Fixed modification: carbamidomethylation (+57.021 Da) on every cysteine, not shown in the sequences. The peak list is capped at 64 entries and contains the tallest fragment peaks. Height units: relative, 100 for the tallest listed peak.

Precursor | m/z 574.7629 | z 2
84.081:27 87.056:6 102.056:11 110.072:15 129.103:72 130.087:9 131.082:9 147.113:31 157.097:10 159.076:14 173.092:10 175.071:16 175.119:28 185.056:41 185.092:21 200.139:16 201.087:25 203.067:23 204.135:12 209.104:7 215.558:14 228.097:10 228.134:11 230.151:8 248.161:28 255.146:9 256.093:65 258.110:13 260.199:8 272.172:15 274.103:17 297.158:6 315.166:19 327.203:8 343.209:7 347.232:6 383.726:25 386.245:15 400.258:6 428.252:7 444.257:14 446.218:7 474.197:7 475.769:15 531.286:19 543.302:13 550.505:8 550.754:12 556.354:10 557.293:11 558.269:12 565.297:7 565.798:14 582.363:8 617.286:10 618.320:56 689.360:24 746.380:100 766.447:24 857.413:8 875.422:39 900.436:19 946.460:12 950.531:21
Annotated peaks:
* 175.119 = y1 +R
* 272.172 = y2 +P
* 343.209 = y3 +A
* 444.257 = y4 +T
* 531.286 = y5 +S
* 618.320 = y6 +S
* 689.360 = y7 +A
* 746.380 = y8 +G
* 875.422 = y9 +E
* 946.460 = y10 +A
* 203.067 = b2 +DS
* 274.103 = b3 +A
* 255.146 = y2-NH3
* 857.413 = y9-H2O
* 185.056 = b2-H2O
* 256.093 = b3-H2O
* 175.071 = a2
* 131.082 = int SA-CO
* 159.076 = int SA
* 173.092 = int TA
* 201.087 = int AE
* 258.110 = int AEG
* 102.056 = imm E
Rank 1: DSAEGASSTAPR
Probability: 0.99
Mods: none
Elemental formula: C44H73N15O21
Error: +0.6 ppm
Matched intensity: 49%
Source protein: ENTH domain-containing protein (Esi_0279_0032, D7FUU7)
Location: 261-272
Measured neutral mass: 1147.511 Da
Order not fixed by the main ion series: D1-S2

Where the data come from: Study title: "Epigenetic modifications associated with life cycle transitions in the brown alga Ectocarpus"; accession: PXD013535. The specimen is from Ectocarpus siliculosus. Sample conditions: strain: Ec32; material: histones from isolated nuclei; extract: acid-extracted histones, SDS-PAGE gel band, protease digest. The protease used was trypsin. Tandem mass spectra were obtained on Q Exactive HF-X by means of HCD fragmentation.